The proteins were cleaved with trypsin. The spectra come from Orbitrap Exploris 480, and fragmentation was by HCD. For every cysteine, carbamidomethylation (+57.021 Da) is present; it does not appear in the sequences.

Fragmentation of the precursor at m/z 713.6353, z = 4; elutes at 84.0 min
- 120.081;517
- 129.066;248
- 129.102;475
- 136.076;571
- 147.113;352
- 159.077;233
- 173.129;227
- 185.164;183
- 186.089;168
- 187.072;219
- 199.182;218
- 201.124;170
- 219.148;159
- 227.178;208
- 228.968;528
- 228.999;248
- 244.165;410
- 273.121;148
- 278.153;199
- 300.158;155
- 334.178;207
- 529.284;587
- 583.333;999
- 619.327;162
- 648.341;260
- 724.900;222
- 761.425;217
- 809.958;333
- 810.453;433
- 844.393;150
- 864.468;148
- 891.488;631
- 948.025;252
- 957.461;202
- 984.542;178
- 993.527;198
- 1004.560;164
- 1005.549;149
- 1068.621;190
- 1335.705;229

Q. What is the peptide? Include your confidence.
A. AGGSINDTQLIYGIIVDKEVVHPGMPK - 90%

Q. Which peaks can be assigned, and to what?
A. 147.113 y(1), 244.165 y(2), 529.284 y(5), 864.468 y(8), 993.527 y(9), 1335.705 y(12), 724.900 y(13) 2+, 809.958 y(15) 2+, 891.488 y(16) 2+, 948.025 y(17) 2+, 1004.560 y(18) 2+, 129.066 b(2), 186.089 b(3), 273.121 b(4), 844.393 b(9), 957.461 b(10), 129.102 y(1)-H2O, 173.129 SI-CO internal, 199.182 LI-CO internal, 201.124 SI internal, 227.178 LI internal, 334.178 IYG internal, 136.076 Imm-Y, 810.453 y(15) 2+ isotope

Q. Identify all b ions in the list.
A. b2, b3, b4, b9 and b10.